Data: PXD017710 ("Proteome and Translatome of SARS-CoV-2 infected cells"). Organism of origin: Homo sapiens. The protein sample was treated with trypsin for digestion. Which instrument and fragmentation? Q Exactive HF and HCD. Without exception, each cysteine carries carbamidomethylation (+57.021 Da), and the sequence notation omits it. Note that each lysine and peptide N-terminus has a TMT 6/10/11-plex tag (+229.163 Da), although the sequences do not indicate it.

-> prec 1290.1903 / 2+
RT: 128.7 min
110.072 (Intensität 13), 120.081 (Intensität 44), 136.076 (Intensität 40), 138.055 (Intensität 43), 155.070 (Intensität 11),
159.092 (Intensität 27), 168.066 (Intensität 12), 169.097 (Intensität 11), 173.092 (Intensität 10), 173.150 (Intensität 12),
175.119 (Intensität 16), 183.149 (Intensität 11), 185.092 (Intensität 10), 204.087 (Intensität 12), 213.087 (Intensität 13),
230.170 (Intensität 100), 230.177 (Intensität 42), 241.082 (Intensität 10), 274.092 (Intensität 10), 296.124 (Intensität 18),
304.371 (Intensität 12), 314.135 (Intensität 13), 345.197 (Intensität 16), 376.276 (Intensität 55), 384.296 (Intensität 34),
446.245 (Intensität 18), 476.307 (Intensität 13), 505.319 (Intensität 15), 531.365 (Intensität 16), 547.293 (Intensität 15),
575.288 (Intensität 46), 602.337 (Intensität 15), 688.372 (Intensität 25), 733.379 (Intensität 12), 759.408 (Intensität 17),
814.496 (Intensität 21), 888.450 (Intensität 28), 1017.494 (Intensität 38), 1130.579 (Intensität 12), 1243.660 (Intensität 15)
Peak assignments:
ion	m/z
y1	376.28
y2	505.32
b1	345.20
b2	446.25
b3	575.29
b4	688.37
b5	759.41
b6	888.45
b7	1017.49
b8	1130.58
b9	1243.66
a3	547.29
imm F	120.08
imm W	159.09
tag ion	230.17
Leading candidate: DTELAEELLQWFLQEEK, confident, 99%
Modifications: only the fixed ones
Molecular formula: C112[13C]8H185N23[15N]2O37
Calculated monoisotopic mass: 2578.3572 Da
Share of listed intensity explained: 52%
From protein: Clathrin heavy chain 1 (CLTC, Q00610)
Position in protein: 1546-1562
Organism: Homo sapiens
Order not fixed by the main ion series: Q10-E15